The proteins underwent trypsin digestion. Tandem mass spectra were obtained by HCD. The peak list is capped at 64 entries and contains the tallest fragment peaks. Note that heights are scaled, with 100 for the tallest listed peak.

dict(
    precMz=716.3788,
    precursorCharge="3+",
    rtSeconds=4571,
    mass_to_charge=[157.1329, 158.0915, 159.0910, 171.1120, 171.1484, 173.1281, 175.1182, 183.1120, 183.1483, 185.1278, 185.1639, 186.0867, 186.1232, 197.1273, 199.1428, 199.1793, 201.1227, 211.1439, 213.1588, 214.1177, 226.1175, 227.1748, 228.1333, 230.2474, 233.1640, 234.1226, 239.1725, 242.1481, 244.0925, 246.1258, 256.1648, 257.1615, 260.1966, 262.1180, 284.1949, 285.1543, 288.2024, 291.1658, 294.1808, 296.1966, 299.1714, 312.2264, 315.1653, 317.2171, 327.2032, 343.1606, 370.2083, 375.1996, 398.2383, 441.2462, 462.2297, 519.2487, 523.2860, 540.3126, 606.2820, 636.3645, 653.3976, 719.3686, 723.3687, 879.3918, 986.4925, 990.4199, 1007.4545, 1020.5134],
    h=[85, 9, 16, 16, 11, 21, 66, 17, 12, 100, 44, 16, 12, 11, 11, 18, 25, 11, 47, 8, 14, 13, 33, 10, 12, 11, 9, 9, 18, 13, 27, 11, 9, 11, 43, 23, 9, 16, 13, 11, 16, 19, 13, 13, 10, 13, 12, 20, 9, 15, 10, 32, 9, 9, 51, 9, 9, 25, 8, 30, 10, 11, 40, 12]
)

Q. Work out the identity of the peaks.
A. 175.1182 = y1 +R; 375.1996 = y3 +AE; 462.2297 = y4 +S; 519.2487 = y5 +G; 606.2820 = y6 +S; 719.3686 = y7 +L; 879.3918 = y8 +C[+57.0215]; 1007.4545 = y9 +Q; 185.1278 = b2 +IA; 256.1648 = b3 +A; 653.3976 = b7; 158.0915 = y1-17; 990.4199 = y9-17; 636.3645 = b7-17; 157.1329 = a2; 171.1120 = internal-AV; 173.1281 = internal-LS-28; 183.1120 = internal-LS-18; 185.1639 = internal-VI-28; 186.0867 = internal-NA; 201.1227 = internal-LS; 213.1588 = internal-VI; 228.1333 = internal-LN; 234.1226 = internal-NF-28; 242.1481 = internal-IQ; 262.1180 = internal-NF; 284.1949 = internal-AVI; 285.1543 = internal-NAV; 299.1714 = internal-ALN; 327.2032 = internal-VIN; 370.2083 = internal-AALN; 398.2383 = internal-LNAV

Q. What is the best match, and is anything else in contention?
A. IAALNAVINFIQC[+57.0215]LSGSAER (very strong)

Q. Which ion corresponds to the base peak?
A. The signal at m/z 185.1278 corresponds to b2, namely the first 2 residues (IA), charge 1+.